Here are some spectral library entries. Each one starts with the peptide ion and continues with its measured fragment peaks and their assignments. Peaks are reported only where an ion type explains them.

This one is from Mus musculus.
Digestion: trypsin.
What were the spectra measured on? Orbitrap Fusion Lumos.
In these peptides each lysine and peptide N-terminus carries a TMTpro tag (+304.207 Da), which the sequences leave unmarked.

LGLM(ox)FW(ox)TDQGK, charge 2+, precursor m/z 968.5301
305.214 <77> "cleaved tag";
390.304 <54> "a1";
418.299 <100> "b1";
451.320 <45> "y1";
475.321 <57> "b2";
508.342 <68> "y2";
560.409 <37> "a3";
588.405 <73> "b3";
618.393 <10> "y3-H2O";
619.375 <36> "y3-NH3";
636.401 <67> "y3";
671.442 <44> "b4-CH4SO";
735.441 <28> "b4";
751.428 <51> "y4";
818.510 <31> "b5-CH4SO";
852.476 <61> "y5";
882.507 <15> "b5";
1020.581 <19> "b6-CH4SO";
1054.548 <42> "y6";
1084.578 <11> "b6";
1201.619 <32> "y7";
1236.661 <49> "b8-CH4SO";
1284.651 <28> "y8-CH4SO";
1300.654 <21> "b8";
1454.764 <36> "y10-CH4SO"
Confidence: high